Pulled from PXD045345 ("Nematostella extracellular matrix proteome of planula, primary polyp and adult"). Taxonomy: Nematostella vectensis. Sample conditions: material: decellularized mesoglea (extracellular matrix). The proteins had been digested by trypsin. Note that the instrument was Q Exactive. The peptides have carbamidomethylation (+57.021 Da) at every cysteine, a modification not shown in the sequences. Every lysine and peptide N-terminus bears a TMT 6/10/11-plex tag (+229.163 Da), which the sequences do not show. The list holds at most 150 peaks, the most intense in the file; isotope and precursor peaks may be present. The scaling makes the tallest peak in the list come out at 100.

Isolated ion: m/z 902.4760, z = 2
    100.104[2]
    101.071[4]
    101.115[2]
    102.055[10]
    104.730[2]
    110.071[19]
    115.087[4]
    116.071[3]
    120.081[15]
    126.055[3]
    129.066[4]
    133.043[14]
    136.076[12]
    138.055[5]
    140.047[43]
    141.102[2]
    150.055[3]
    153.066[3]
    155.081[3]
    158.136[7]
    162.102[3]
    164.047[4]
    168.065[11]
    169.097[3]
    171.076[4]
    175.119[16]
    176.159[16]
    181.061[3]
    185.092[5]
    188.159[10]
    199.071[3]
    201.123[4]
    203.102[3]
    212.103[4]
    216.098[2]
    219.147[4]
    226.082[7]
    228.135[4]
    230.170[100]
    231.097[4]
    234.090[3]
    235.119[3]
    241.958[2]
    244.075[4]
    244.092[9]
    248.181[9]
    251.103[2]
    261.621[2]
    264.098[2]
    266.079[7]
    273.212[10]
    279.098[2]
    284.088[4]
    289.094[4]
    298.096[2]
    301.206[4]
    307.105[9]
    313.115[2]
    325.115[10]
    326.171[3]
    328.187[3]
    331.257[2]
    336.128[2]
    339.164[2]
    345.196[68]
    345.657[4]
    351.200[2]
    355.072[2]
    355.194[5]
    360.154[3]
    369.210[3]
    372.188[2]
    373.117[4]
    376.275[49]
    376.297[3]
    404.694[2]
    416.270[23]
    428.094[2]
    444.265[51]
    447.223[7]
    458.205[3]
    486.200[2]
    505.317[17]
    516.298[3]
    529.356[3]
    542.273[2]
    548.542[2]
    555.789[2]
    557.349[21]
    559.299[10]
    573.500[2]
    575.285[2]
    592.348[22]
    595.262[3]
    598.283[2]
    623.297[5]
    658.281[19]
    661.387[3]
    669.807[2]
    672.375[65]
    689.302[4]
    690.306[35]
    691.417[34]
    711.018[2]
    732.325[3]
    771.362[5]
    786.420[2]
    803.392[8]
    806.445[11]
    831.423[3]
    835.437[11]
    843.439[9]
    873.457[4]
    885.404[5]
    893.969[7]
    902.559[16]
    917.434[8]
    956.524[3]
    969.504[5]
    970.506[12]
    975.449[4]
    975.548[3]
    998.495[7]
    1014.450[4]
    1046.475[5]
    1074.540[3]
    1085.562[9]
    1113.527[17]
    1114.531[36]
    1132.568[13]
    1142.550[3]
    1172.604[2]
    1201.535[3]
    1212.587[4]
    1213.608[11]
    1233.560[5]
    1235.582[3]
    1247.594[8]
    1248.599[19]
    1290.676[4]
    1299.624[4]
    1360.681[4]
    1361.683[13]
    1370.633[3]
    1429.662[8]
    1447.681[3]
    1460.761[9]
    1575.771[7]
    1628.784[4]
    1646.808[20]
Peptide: DVIDYYDVSEK
Match probability: 99%
Lower-ranked matches: -
Formula: C76[13C]8H128N14[15N]2O27; Calculated mass: 1802.9344 Da; Intensity explained: 43%; Bond coverage: 10 of 10; Protein's organism: Nematostella vectensis; Precursor neutral mass: 1802.937 Da; Order not fixed by the main ion series: none
Fragment ions:
  376.275 y1
  505.317 y2
  592.348 y3
  691.417 y4
  806.445 y5
  969.504 y6
  1132.568 y7
  1247.594 y8
  1360.681 y9
  345.196 b1
  444.265 b2
  557.349 b3
  672.375 b4
  835.437 b5
  998.495 b6
  1113.527 b7
  1212.587 b8
  1299.624 b9
  416.270 a2
  529.356 a3
  970.506 a6
  328.187 int(VID)
  102.055 imm. E
  136.076 imm. Y
  230.170 whole tag